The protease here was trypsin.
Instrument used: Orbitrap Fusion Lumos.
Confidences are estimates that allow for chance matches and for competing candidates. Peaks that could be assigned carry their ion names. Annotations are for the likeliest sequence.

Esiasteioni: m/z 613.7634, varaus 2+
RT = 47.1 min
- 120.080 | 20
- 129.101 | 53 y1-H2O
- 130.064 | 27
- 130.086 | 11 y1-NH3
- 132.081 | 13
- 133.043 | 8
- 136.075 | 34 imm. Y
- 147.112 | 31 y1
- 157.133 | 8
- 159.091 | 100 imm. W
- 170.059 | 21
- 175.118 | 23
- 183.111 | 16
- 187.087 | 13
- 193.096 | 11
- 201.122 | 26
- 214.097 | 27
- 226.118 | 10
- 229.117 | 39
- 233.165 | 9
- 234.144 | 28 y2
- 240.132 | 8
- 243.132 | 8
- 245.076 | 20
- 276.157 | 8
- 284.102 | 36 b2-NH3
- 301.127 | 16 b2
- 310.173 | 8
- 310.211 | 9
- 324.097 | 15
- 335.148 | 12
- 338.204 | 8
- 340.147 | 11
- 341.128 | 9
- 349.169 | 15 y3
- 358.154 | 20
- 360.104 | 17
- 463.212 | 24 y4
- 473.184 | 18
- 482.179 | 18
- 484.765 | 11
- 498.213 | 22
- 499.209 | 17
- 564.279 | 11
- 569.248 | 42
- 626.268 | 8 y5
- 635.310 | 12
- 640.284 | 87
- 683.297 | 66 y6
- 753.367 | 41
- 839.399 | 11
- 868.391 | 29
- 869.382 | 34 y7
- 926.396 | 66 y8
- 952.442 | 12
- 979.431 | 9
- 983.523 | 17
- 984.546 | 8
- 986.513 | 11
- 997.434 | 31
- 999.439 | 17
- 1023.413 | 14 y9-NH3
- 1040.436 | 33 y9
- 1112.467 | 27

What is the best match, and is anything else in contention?
WNGWGYNDSK
Estimated confidence: almost certain, 99%
Another precursor seems to contribute: LDEDLAAYC(cam)R (2+, m/z 613.28): 175.118 is y1, 229.117 is b2, 335.148 is y2, 473.184 is b4, 498.213 is y3, 569.248 is y4, 640.284 is y5, 753.367 is y6, 868.391 is y7, 997.434 is y8, 1112.467 is y9